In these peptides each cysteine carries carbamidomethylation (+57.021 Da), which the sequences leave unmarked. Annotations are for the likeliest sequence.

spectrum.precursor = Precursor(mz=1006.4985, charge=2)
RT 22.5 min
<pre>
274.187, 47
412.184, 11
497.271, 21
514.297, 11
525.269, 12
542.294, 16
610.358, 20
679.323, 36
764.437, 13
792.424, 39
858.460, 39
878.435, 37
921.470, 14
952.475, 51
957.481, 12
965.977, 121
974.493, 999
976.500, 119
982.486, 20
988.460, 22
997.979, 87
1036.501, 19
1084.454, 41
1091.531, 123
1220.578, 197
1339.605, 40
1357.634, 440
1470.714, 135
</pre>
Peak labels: 1357.634 -> y13, 1220.578 -> y12, 1470.714 -> y14, 1091.531 -> y11, 976.500 -> y10, 997.979 -> p-NH3++, 274.187 -> y2, 1339.605 -> y13-H2O, 792.424 -> b8, 679.323 -> y13++, 1036.501 -> b10, 542.294 -> b6, 921.470 -> b9, 764.437 -> a8, 525.269 -> b6-NH3, 412.184 -> b5-NH3, 514.297 -> a6
Best match: LGSGNLIHEDGSATLSADVR (0.90)
PTMs: none
Formula: C83H138N26O32
Monoisotopic mass: 2010.9970 Da
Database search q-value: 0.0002
Source protein: 4Fe-4S Mo/W bis-MGD-type domain-containing protein (PPAR00522_LOCUS2517, A0A7S0YAQ0)
Location: 97-116

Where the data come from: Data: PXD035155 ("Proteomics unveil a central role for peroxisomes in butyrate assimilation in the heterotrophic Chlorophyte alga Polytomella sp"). The sample originates from Polytomella sp. SAG 198.80. Conditions of this sample: strain: SAG 198.80; material: cells; medium: HAP medium with acetate (1 gC/L); time: exponential growth phase. Proteolytic enzyme: trypsin. These spectra were measured on Q Exactive HF.